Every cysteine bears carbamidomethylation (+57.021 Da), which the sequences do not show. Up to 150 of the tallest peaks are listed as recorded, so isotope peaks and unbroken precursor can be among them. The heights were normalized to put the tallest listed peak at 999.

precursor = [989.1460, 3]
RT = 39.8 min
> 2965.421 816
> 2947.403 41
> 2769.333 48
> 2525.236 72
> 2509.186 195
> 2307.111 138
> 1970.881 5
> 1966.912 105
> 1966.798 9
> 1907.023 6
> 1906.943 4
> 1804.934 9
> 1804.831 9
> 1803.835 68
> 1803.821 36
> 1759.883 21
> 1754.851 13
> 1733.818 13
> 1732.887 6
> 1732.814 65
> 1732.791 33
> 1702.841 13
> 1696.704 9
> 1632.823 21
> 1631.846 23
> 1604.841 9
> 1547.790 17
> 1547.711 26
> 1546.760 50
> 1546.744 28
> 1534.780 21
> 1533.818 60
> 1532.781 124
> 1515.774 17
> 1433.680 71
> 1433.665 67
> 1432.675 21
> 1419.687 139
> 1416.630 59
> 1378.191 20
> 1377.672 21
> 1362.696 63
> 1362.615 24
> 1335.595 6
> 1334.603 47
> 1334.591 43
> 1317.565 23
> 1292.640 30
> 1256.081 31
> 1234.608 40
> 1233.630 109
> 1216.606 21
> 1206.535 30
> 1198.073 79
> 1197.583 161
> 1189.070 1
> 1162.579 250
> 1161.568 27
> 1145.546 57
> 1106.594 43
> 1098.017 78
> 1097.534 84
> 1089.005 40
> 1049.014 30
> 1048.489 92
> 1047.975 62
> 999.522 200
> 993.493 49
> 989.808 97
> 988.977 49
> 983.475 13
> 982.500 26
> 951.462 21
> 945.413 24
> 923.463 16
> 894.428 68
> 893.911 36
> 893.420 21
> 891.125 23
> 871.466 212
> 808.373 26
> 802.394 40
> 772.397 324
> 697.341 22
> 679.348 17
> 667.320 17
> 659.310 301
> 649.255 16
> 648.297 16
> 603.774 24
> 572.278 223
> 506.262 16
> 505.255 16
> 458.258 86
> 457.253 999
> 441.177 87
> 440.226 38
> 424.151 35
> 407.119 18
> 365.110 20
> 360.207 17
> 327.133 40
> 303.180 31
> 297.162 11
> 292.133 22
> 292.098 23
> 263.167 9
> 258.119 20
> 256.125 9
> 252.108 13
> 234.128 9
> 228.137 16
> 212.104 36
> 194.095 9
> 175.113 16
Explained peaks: 303.18 [y2 +QR], 360.21 [y3 +G], 457.25 [y4 +P], 572.28 [y5 +D], 659.31 [y6 +S], 772.40 [y7 +L], 871.47 [y8 +V], 999.52 [y9 +Q], 1162.58 [y10 +Y], 1233.63 [y11 +A], 1362.70 [y12 +E], 1419.69 [y13 +G], 1532.78 [y14 +L], 1631.85 [y15 +V], 1759.88 [y16 +Q], 1906.94 [y17 +F], 2525.24 [y23], 1377.67 [y25(2+) +ND], 212.10 [b2 +NP], 441.18 [b4 +ND], 808.37 [b8], 945.41 [b9 +H], 1206.54 [b11 +NF], 603.77 [b11(2+)], 1334.59 [b12 +Q], 1433.67 [b13 +V], 1546.74 [b14 +L], 802.39 [b15(2+) +G], 1732.81 [b16 +E], 1803.84 [b17 +A], 1966.91 [b18 +Y], 1047.98 [b19(2+) +Q], 1097.53 [b20(2+) +V], 2307.11 [b21 +L], 1197.58 [b22(2+) +S], 2509.19 [b23 +D], 440.23 [y4-NH3], 982.50 [y9-NH3], 1145.55 [y10-NH3], 1216.61 [y11-NH3], 1515.77 [y14-NH3], 194.10 [b2-H2O], 424.15 [b4-NH3], 649.26 [b6-NH3], 1317.57 [b12-NH3], 1416.63 [b13-NH3], 893.42 [b17-H2O(2+)], 893.91 [b17-NH3(2+)], 1089.01 [b20-NH3(2+)], 1189.07 [b22-NH3(2+)], 983.48 [prec-NH3(3+)], 2965.42 [prec], 228.14 [QV internal], 252.11 [HN internal], 292.13 [YQ internal], 327.13 [PND internal], 505.26 [PQAAH internal], 458.26 [y4 iso1], 1335.60 [b12 iso1], 1733.82 [b16 iso1], 1804.83 [b17 iso1]
Potential peptides:
1) NPNDPQAAHNFQVLGEAYQVLSDPGQR (prob. 99%)
Modifications: none
Formula: C128H193N39O43
Monoisotopic mass: 2964.4114 Da
Error: +1.6 ppm
Matched intensity: 78%
Protein's organism: Arabidopsis thaliana

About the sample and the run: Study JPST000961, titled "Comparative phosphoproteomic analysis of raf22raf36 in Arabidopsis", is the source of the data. Species sampled: Arabidopsis thaliana. The study examines how the Raf-like kinases Raf36 and Raf22, which act downstream of SnRK2 kinases, shape abscisic acid (ABA) signalling in Arabidopsis. Phosphoproteomes of wild-type and raf22raf36-1 double mutant plants were compared to find proteins phosphorylated downstream of these kinases. The enzyme used for digestion was trypsin. Instrument of acquisition: TripleTOF 5600.